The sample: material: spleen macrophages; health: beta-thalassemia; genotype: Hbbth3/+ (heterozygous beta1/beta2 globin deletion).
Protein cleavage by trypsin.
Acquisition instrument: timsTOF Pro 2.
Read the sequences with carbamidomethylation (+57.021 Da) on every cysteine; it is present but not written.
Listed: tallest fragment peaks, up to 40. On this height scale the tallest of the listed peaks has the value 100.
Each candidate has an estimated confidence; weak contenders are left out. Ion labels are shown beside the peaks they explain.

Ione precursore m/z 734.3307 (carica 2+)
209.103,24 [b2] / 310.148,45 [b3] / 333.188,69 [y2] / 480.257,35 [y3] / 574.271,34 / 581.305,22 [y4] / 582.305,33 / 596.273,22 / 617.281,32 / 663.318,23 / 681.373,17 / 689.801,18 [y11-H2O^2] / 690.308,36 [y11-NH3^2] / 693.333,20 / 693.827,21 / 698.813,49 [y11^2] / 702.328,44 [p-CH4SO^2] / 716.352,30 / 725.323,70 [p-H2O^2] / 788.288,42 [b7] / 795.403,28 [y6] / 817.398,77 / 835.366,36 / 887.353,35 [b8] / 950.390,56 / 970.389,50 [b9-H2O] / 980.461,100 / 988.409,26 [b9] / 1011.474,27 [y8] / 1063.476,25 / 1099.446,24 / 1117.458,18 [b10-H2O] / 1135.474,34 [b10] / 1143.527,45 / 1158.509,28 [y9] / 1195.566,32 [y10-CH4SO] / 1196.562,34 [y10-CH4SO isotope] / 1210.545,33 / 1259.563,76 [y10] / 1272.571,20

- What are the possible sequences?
  AHTM[+15.9949]TDDVTFWK
Confidence in the match: very high

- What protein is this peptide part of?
  Clathrin heavy chain 1 (Cltc, Q68FD5), residues 101 to 112 (shared; other genes: 1).